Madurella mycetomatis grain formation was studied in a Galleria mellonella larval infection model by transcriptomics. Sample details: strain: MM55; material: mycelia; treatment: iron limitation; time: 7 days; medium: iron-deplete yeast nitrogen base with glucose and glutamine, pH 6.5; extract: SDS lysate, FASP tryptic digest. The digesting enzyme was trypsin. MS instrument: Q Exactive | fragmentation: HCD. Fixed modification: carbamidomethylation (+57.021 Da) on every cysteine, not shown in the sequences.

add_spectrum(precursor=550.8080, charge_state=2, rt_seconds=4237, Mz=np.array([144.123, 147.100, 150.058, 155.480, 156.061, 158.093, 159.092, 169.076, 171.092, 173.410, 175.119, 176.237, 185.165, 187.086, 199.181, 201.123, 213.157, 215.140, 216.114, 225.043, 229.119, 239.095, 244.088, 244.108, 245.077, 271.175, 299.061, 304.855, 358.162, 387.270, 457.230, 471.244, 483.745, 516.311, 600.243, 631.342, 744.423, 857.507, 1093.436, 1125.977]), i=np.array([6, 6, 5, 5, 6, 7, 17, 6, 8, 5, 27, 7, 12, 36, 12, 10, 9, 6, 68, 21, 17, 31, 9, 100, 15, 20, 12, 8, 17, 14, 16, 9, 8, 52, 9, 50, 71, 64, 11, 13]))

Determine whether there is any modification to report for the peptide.
No, nothing to report.

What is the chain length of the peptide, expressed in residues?
It contains 9 residues.

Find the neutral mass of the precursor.
By the relation M = (m/z − 1.00728) × 2, M is 1099.601 Da.

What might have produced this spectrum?
* GWILDEVIR 99%

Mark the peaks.
| m/z | ion |
|---|---|
| 158.093 | y_1-NH3 |
| 159.092 | immonium W |
| 175.119 | y_1 |
| 185.165 | VI-CO internal |
| 201.123 | LD-CO internal |
| 213.157 | VI internal |
| 216.114 | a_2 |
| 229.119 | LD internal |
| 244.108 | b_2 |
| 245.077 | DE internal |
| 271.175 | y_2-NH3 |
| 358.162 | LDE internal |
| 387.270 | y_3 |
| 457.230 | LDEV internal |
| 471.244 | ILDE internal |
| 516.311 | y_4 |
| 631.342 | y_5 |
| 744.423 | y_6 |
| 857.507 | y_7 |

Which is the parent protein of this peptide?
Selenoprotein O (MMYC01_201391, A0A175WCH4), residues 604 to 612.

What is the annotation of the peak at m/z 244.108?
The identity of the m/z 244.108 peak is b_2: the first 2 residues (GW), charge 1+.